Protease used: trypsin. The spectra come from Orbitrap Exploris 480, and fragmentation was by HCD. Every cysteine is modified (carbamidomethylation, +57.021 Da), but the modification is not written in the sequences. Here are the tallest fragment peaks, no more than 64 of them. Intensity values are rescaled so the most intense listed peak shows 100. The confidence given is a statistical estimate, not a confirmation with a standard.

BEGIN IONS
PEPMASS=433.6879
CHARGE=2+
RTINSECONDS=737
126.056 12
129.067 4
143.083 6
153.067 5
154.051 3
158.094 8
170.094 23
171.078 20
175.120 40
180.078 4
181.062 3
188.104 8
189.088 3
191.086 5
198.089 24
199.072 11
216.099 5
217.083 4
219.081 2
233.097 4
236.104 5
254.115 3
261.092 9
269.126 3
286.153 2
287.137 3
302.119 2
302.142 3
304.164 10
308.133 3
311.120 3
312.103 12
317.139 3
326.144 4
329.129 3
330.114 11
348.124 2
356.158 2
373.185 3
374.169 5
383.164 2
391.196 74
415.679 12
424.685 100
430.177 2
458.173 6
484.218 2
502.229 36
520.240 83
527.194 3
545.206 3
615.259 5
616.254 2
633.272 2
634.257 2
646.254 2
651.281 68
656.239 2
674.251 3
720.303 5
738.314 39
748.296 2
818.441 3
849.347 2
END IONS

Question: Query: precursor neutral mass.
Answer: 865.361 Da; that is (m/z − 1.00728) times 2.

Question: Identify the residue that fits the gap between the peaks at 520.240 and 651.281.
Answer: The residue mass of methionine (M) is 131.040, which matches the gap of 131.041.

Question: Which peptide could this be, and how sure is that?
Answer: QSMESER
Match confidence: near certain
Other contenders: -

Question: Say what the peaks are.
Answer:
* 158.094 = y1-NH3+
* 175.120 = y1+
* 188.104 = a2+
* 189.088 = internal-ES-CO
* 191.086 = internal-SM-CO
* 198.089 = b2-H2O+
* 199.072 = b2-NH3+
* 216.099 = b2+
* 217.083 = internal-ES
* 219.081 = internal-SM
* 233.097 = internal-ME-CO
* 261.092 = internal-ME
* 286.153 = y2-H2O+
* 287.137 = y2-NH3+
* 304.164 = y2+
* 317.139 = y5-H2O++
* 326.144 = y5++
* 329.129 = b3-H2O+
* 330.114 = b3-NH3+
* 348.124 = internal-SME
* 373.185 = y3-H2O+
* 374.169 = y3-NH3+
* 391.196 = y3+
* 424.685 = precursor-H2O++
* 458.173 = b4-H2O+
* 502.229 = y4-H2O+
* 520.240 = y4+
* 545.206 = b5-H2O+
* 633.272 = y5-H2O+
* 634.257 = y5-NH3+
* 651.281 = y5+
* 674.251 = b6-H2O+
* 720.303 = y6-H2O+
* 738.314 = y6+

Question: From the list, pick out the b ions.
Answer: b2.

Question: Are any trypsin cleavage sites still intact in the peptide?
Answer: There are none.

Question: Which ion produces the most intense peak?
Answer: The signal at m/z 424.685 is annotated precursor-H2O++: the whole peptide after loss of water.